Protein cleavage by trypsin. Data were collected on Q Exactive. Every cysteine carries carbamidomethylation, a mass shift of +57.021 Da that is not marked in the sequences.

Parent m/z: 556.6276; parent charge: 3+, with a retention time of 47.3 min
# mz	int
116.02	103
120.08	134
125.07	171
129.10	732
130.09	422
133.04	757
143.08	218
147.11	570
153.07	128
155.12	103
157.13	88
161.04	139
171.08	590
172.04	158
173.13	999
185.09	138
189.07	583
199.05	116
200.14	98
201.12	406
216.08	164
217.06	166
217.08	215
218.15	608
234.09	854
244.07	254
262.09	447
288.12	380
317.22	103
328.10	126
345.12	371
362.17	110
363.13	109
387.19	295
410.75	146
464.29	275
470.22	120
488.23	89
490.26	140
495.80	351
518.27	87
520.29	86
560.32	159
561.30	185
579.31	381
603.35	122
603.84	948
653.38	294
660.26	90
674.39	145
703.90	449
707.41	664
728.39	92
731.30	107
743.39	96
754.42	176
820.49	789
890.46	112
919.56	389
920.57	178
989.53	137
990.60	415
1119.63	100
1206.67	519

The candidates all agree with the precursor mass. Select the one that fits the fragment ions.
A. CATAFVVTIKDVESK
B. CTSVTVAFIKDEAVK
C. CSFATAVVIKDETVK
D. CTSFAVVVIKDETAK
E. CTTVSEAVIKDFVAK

E, sequence CTTVSEAVIKDFVAK. Matched b and y fragment ions: 2 for A, 7 for B, 2 for C, 5 for D and 20 for E.

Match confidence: near certain
Explained peaks: 120.08 imm F, 129.10 y1-H2O, 130.09 y1-NH3, 133.04 a1, 147.11 y1, 200.14 y2-H2O, 201.12 y2-NH3, 217.08 int SE, 218.15 y2, 234.09 a2, 244.07 b2-H2O, 262.09 b2, 288.12 int SEA, 317.22 y3, 345.12 b3-H2O, 362.17 int DFV, 363.13 b3, 387.19 int VSEA, 410.75 y7++, 464.29 y4, 490.26 int KDFV, 495.80 y9++, 560.32 y10++, 561.30 y5-H2O, 579.31 y5, 603.84 y11++, 653.38 y12++, 660.26 b6-H2O, 703.90 y13++, 707.41 y6, 731.30 b7-H2O, 754.42 y14++, 820.49 y7, 919.56 y8, 990.60 y9, 1119.63 y10, 1206.67 y11